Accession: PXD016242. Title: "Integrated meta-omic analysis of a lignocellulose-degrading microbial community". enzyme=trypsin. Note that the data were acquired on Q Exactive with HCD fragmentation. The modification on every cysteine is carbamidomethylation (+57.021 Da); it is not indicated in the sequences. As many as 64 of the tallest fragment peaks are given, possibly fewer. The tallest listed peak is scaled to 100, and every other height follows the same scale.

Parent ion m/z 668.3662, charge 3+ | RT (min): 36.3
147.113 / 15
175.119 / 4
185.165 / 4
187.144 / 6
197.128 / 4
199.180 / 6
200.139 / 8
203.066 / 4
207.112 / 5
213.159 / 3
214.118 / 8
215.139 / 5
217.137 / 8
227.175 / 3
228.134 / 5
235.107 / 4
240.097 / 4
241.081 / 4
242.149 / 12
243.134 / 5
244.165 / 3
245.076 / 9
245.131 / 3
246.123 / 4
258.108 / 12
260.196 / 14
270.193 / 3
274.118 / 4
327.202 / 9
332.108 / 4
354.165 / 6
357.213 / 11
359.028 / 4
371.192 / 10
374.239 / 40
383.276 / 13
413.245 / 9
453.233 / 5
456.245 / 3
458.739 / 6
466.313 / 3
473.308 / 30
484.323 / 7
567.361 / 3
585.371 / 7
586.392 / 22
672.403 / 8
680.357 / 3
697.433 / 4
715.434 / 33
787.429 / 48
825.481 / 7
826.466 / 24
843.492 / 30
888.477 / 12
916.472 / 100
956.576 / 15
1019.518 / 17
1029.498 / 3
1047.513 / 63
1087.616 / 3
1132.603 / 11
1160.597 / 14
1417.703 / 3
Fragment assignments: 147.113 (y1 +K), 260.196 (y2 +L), 374.239 (y3 +N), 473.308 (y4 +V), 586.392 (y5 +L), 715.434 (y6 +E), 843.492 (y7 +Q), 956.576 (y8 +L), 1087.616 (y9 +M), 270.193 (b2 +RI), 383.276 (b3 +I), 484.323 (b4 +T), 585.371 (b5 +T), 672.403 (b6 +S), 787.429 (b7 +D), 916.472 (b8 +E), 458.739 (b8++), 1047.513 (b9 +M), 1160.597 (b10 +L), 1417.703 (b12 +QE), 357.213 (y3-NH3), 825.481 (y7-H2O), 826.466 (y7-NH3), 413.245 (y7-H2O++), 466.313 (b4-H2O), 567.361 (b5-H2O), 1029.498 (b9-H2O), 888.477 (a8), 1019.518 (a9), 1132.603 (a10), 185.165 (LV-CO internal), 187.144 (IT-CO internal), 197.128 (IT-H2O internal), 199.180 (II-CO internal), 200.139 (NL-CO internal), 203.066 (SD internal), 213.159 (LV internal), 214.118 (VN internal), 215.139 (IT internal), 217.137 (ML-CO internal), 227.175 (II internal), 228.134 (NL internal), 240.097 (QE-H2O internal), 242.149 (LQ internal), 243.134 (EL internal), 245.076 (DE internal), 245.131 (ML internal), 258.108 (QE internal), 327.202 (LVN internal), 332.108 (SDE internal), 371.192 (LQE internal), 456.245 (ELVN internal)
Suggested sequence: RIITTSDEMLQELVNLK
P(correct): 90%
Competing matches: RIITTSDEMLQELVNIK, 10%
Molecular formula: C86H151N23O29S
Calculated mass: 2002.0769 Da
Matched intensity: 93%
Bonds covered: 15 of 16
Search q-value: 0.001
Specificity: one end was not made by the enzyme